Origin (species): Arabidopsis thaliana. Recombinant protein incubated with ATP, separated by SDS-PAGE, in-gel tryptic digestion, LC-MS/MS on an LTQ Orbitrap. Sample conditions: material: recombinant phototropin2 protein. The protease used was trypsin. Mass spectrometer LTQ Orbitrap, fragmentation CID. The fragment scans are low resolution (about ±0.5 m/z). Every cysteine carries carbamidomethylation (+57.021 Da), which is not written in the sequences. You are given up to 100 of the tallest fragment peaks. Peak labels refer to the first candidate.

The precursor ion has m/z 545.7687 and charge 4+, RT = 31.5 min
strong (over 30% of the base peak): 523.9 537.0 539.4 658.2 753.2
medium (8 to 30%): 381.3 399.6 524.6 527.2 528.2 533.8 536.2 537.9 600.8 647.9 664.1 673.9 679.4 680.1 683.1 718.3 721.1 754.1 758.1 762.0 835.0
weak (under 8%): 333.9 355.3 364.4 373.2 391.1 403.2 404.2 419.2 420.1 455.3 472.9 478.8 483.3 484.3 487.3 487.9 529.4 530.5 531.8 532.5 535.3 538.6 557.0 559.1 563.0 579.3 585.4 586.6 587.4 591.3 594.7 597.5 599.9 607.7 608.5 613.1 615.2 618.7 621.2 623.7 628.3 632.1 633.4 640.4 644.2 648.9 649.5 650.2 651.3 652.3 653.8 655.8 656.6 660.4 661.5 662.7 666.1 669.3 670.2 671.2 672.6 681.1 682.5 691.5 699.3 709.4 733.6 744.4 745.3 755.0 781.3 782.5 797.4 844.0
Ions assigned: {"y3+": 381.3, "b5-H2O+": 527.2, "b6+": 658.2, "y13++": 683.1, "y14++": 718.3, "b15++": 758.1, "y15++": 762.0, "b17-H2O++": 835.0}
Shortlist:
1) TAEWGLSAVKPDSGDDGISFK [0.98]
Mods: none
Elemental formula: C96H146N24O34
Calculated monoisotopic mass: 2179.0433 Da
Bond coverage: 5 of 20
Residues whose order the peaks leave open: T1-L6, V9-D15, D16-I18, S19-K21